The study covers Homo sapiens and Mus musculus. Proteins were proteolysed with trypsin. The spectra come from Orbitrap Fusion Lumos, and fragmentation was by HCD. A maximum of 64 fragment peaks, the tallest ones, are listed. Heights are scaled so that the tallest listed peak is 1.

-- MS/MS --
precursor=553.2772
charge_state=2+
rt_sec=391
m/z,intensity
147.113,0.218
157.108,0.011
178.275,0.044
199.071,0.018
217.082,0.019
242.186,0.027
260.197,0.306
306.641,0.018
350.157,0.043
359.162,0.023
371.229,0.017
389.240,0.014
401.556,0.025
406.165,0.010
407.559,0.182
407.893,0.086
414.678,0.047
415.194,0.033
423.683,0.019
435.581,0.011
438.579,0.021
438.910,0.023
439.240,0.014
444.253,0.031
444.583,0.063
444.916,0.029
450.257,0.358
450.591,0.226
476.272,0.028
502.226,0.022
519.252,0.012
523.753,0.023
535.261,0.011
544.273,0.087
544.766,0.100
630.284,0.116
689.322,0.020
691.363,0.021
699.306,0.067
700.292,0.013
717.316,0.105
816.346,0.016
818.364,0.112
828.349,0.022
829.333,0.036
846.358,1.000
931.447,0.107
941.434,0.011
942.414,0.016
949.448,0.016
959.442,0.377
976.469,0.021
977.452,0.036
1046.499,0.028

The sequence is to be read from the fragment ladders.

Converting the precursor at m/z 553.2772 (2+) to neutral mass gives 1104.540 Da.

y-ion ladder, read starting at the C-terminus, from H2O plus a proton (19.018):
y1 147.113: +128.095 = K
y2 260.197: +113.084 = L/I
y3 389.240: +129.043 = E
y4 476.272: +87.032 = S
y6 691.363: +215.091 = maybe N + T, or Q + S; order not shown
y8 949.448: +258.085 = a gap consistent with E + E
Subtract the last y ion from the whole peptide (MH+): 156.10 = R

Reading from the N-terminal end, the b series starts at a proton (1.007):
b? 415.194: +414.187 = residues not identified by this step
b? 502.226: +87.032 = S
b? 630.284: +128.058 = Q
b? 717.316: +87.032 = S
b? 846.358: +129.042 = E
b? 959.442: +113.084 = L/I
Interval from the last b ion to the full peptide (MH+ less H2O): 128.09 = K

Reading, N- to C-terminus: R[258.085]SQSELK (unresolved stretches are given as masses). Any L could be I.

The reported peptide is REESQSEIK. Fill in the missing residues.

EE accounts for the 258.085 gap (calc. 258.085).
Total: 1104.541 Da calculated, 1104.540 Da from the precursor.

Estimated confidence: very high
Fragment assignments:
m/z 147.113: y1
m/z 260.197: y2
m/z 389.240: y3
m/z 476.272: y4
m/z 691.363: y6
m/z 949.448: y8
m/z 415.194: b3
m/z 502.226: b4
m/z 630.284: b5
m/z 717.316: b6
m/z 359.162: b6^2
m/z 846.358: b7
m/z 423.683: b7^2
m/z 959.442: b8
m/z 242.186: y2-H2O
m/z 371.229: y3-H2O
m/z 306.641: b5-H2O^2
m/z 699.306: b6-H2O
m/z 700.292: b6-NH3
m/z 350.157: b6-H2O^2
m/z 828.349: b7-H2O
m/z 829.333: b7-NH3
m/z 414.678: b7-H2O^2
m/z 941.434: b8-H2O
m/z 942.414: b8-NH3
m/z 689.322: a6
m/z 818.364: a7
m/z 931.447: a8
m/z 544.273: parent-H2O^2
m/z 544.766: parent-NH3^2
m/z 199.071: internal-ES-H2O
m/z 217.082: internal-ES